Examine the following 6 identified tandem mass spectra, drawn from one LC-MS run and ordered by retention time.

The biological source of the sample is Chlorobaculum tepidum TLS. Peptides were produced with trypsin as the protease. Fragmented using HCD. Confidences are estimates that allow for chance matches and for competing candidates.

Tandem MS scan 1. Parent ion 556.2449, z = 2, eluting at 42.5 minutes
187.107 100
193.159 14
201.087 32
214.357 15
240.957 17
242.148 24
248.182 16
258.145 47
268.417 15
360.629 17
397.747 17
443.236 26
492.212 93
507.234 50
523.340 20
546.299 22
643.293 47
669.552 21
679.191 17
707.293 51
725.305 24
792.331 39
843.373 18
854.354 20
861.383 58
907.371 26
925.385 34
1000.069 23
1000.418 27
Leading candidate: SVAEW(diox)NAM(ox)R (0.90)
Elemental formula: C45H70N14O17S
Calculated mass: 1110.4764 Da
Order not fixed by the main ion series: S1-V2, N6-R9
Interpreted peaks:
b2	187.107
b3	258.145
y4-CH4SO	443.236
y4	507.234
y5	725.305
y6	854.354
y7-CH4SO	861.383
y7-H2O	907.371
y7	925.385

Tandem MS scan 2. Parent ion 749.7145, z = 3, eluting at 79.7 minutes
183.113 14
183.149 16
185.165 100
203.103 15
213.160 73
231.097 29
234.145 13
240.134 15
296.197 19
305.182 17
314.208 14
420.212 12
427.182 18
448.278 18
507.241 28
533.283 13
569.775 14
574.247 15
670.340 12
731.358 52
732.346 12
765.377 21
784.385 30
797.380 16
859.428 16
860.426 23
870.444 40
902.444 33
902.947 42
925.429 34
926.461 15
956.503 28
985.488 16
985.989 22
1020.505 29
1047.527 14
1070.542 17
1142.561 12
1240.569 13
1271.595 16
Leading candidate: IVTEPLGGAHHNPEQM(ox)ASTLK via the M+1 peak (0.85)
Elemental formula: C96H156N28O32S
Calculated mass: 2245.1161 Da
Order not fixed by the main ion series: I1-V2, P5-L6, G7-H10, H11-N12, P13-A17, S18-K21
Interpreted peaks:
a2	185.165
b2	213.160
b3-H2O	296.197
b3	314.208
y4	448.278
internal-PLGGAH	533.283
y13-H2O++	731.358
y15-CH4SO++	765.377
y15++	797.380
y17-CH4SO++	870.444
y17++	902.444
y17++ M+1	902.947
y9-CH4SO	956.503
y9	1020.505
y10-CH4SO	1070.542
y11	1271.595

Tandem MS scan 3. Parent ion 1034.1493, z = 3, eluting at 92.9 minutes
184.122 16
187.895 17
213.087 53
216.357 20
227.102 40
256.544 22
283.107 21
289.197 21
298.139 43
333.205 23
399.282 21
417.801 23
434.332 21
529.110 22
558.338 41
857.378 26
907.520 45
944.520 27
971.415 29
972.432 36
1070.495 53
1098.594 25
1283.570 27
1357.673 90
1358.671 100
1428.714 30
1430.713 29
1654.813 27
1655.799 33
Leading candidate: ELQEHGYNVPDYPEAPSNDEEKAIQAR via the M+1 peak (0.90)
Elemental formula: C133H199N37O49
Calculated mass: 3098.4217 Da
Order not fixed by the main ion series: E1-Y7, N8-V9, P10-Y12, P13-E14, P16-D19, E20-K22, A23-R27
Interpreted peaks:
internal-PEA	298.139
y5	558.338
b7	857.378
y8	944.520
b9	1070.495
y12	1357.673
y12 M+1	1358.671
y13	1428.714
y15	1654.813

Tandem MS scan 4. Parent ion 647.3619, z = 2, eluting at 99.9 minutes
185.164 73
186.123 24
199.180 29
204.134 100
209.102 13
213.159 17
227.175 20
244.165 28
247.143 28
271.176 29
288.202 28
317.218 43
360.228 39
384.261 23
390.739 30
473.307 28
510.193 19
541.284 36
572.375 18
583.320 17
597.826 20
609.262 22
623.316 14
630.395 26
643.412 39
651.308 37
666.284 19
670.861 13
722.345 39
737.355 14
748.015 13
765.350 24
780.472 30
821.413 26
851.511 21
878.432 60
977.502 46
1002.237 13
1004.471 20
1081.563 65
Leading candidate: VIDDAHAVGVIGK (0.99)
Elemental formula: C57H96N16O18
Calculated mass: 1292.7089 Da
Order not fixed by the main ion series: G12-K13
Interpreted peaks:
a2	185.164
y2-H2O	186.123
y2	204.134
internal-AH	209.102
b2	213.159
y3	317.218
y8++	390.739
y5	473.307
y11++	541.284
y6	572.375
y12++	597.826
a6	623.316
y7	643.412
b6	651.308
b7	722.345
y8	780.472
b8	821.413
y9	851.511
b9	878.432
b10	977.502
y11	1081.563

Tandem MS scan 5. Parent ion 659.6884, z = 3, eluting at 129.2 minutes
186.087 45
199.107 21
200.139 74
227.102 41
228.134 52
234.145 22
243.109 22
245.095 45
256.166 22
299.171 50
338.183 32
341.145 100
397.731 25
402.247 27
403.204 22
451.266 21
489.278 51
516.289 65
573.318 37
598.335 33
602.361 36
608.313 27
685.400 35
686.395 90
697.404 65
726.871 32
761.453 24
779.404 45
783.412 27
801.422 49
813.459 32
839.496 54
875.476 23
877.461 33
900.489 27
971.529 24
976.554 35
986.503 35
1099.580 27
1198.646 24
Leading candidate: VGVDASHLVLGQN(deam)GILNNR (0.90)
Elemental formula: C84H141N27O28
Calculated mass: 1976.0439 Da
Order not fixed by the main ion series: V1-V3, D4-L8, G11-Q12, G14-I15, N17-R19
Interpreted peaks:
b3	256.166
internal-LGQ	299.171
internal-SHL	338.183
y3	403.204
y4	516.289
y6	686.395
b8	779.404
y7	801.422
y9	986.503
y10	1099.580
y11	1198.646

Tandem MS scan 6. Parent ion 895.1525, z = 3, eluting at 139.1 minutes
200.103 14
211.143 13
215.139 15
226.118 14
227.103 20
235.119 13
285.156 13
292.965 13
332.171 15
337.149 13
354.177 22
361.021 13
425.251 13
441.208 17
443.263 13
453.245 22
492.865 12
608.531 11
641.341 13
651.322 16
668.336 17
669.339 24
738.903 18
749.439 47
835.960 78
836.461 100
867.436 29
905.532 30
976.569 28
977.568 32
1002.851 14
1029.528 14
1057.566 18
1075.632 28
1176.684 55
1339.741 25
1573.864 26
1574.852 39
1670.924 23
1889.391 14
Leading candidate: VGAGSVVLDDVPPHYTVAGVPAHIVGR via the M+1 peak (0.90)
Elemental formula: C121H192N34O35
Calculated mass: 2681.4289 Da
Order not fixed by the main ion series: V1-G4, S5-V11, G19-V20, P21-R27
Interpreted peaks:
internal-PH	235.119
b4	285.156
internal-PPH	332.171
b5-H2O	354.177
b6-H2O	453.245
internal-PHYTVA	669.339
y14++	738.903
y7	749.439
y16++	835.960
y16++ M+1	836.461
y9	905.532
y10	976.569
y10 M+1	977.568
y11	1075.632
y12	1176.684
y13	1339.741
y15	1573.864
y16	1670.924